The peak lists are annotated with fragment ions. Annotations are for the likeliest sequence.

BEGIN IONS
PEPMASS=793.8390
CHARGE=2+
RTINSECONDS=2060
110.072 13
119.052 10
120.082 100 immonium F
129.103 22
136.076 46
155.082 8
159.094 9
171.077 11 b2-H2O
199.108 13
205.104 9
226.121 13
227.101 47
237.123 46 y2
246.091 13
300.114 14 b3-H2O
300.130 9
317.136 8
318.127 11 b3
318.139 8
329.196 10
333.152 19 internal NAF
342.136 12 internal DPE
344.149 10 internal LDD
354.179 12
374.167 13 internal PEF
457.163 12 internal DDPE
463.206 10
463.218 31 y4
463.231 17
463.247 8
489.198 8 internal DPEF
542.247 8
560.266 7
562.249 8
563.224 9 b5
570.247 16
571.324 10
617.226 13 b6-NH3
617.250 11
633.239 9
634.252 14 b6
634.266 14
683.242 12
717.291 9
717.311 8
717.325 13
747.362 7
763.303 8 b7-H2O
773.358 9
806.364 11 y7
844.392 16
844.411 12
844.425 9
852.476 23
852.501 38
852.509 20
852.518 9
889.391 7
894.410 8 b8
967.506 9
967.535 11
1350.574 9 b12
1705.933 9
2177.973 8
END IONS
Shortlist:
#1 TSEMNAFLDDPEFA: 99%
PTMs: none | Precursor mass error: +1.8 ppm | Cleavages seen: 7 of 13 | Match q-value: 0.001 | Stretches of unproven order: T1-E3, M4-N5, P11-E12, F13-A14

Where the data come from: Material from Homo sapiens was analysed. Conditions of this sample: run type: fraction series; strain: IHW09004; material: HLA-homozygous B lymphoblastoid cells; medium: RPMI with 15% fetal bovine serum and sodium pyruvate; extract: HLA-DQ-bound peptides (SPVL3 antibody affinity eluate); fraction: RP-HPLC fraction 25. Keep in mind that nobody digested this sample with a protease before measuring it. These spectra were measured on TripleTOF 5600.